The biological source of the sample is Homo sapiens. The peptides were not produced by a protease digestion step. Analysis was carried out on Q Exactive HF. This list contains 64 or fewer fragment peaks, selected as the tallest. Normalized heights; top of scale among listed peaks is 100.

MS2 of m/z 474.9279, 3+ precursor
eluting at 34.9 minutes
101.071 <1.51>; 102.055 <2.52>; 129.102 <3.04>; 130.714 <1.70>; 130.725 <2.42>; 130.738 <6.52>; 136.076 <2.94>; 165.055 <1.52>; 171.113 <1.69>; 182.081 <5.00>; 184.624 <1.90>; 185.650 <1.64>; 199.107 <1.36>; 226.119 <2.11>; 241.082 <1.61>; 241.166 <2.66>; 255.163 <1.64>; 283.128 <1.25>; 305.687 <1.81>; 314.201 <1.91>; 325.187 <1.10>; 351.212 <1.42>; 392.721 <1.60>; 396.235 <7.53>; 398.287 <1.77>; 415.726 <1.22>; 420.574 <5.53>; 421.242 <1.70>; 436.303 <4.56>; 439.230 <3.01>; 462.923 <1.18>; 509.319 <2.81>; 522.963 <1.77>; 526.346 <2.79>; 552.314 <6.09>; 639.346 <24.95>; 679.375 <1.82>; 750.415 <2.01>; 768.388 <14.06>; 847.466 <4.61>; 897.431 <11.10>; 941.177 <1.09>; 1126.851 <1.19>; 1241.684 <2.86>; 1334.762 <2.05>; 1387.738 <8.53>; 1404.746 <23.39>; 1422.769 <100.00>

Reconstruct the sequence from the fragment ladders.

For precursor m/z 474.9279 and charge 3+: neutral mass 1421.762 Da.

With water plus a proton (19.018) as the starting point, the y ladder from the C-terminus reads:
y1 182.081: +163.063 = Y
y2 283.128: +101.047 = T
y3 439.230: +156.102 = R
y4 552.314: +113.084 = L/I
y5 639.346: +87.032 = S
y6 768.388: +129.042 = E
y7 897.431: +129.043 = E
Between the last y ion and the whole peptide (MH+): 525.34 = a gap (residues unknown)

b series, reading in from the N-terminus, initial value a proton (1.007):
b? 398.287: +397.280 = a gap (residues unknown)
b? 526.346: +128.059 = Q

Partial sequence: <397.280>QEESLRTY. L = Leu or Ile.

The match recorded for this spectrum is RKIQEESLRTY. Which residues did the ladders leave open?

RKI weighs 397.280, for the gap of 397.280.
Total: 1421.763 Da calculated, 1421.762 Da from the precursor.

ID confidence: 99%
Assigned peaks: 101.071 is imm. Q, 102.055 is imm. E, 136.076 is imm. Y, 182.081 is y1, 255.163 is b4-NH3++, 283.128 is y2, 392.721 is b6++, 398.287 is b3, 439.230 is y3, 509.319 is b4-NH3, 526.346 is b4, 552.314 is y4, 639.346 is y5, 768.388 is y6, 897.431 is y7, 1422.769 is precursor